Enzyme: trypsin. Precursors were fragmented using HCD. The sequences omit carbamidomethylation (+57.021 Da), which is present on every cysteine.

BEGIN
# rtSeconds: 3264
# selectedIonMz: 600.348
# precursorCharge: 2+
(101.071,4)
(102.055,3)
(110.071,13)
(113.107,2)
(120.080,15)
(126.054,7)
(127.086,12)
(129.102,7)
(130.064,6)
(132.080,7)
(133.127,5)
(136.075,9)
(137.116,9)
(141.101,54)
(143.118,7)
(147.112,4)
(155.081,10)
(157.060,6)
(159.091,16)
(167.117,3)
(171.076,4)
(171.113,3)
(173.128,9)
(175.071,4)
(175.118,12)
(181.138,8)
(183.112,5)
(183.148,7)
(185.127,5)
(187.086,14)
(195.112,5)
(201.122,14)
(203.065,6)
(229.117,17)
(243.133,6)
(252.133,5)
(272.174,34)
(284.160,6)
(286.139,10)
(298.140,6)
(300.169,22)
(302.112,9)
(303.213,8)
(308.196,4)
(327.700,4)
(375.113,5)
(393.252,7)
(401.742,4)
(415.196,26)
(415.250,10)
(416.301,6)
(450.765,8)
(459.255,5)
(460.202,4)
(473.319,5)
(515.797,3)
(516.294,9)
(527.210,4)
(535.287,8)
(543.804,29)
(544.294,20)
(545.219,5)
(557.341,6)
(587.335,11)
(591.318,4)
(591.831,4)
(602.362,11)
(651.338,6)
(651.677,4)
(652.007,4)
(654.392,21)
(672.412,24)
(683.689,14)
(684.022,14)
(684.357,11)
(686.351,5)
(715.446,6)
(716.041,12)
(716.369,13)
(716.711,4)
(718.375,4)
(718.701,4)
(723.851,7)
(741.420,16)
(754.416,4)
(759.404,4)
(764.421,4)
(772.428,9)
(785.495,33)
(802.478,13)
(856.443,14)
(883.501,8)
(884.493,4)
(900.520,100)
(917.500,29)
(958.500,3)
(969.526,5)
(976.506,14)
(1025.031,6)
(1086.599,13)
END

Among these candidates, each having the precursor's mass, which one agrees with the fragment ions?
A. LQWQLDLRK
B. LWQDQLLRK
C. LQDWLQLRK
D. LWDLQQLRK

Which one? D, LWDLQQLRK.

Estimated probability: 99%
Marked peaks:
900.520 y(7)
272.174 a(2)
785.495 y(6)
543.804 y(8)++
415.196 b(3)
672.412 y(5)
300.169 b(2)
159.091 immonium W
1086.599 y(8)
303.213 y(2)
450.765 y(7)++
883.501 y(7)-NH3
535.287 y(8)-NH3++
129.102 y(1)-H2O
393.252 y(6)++
147.112 y(1)
591.831 precursor-NH3++
101.071 immonium Q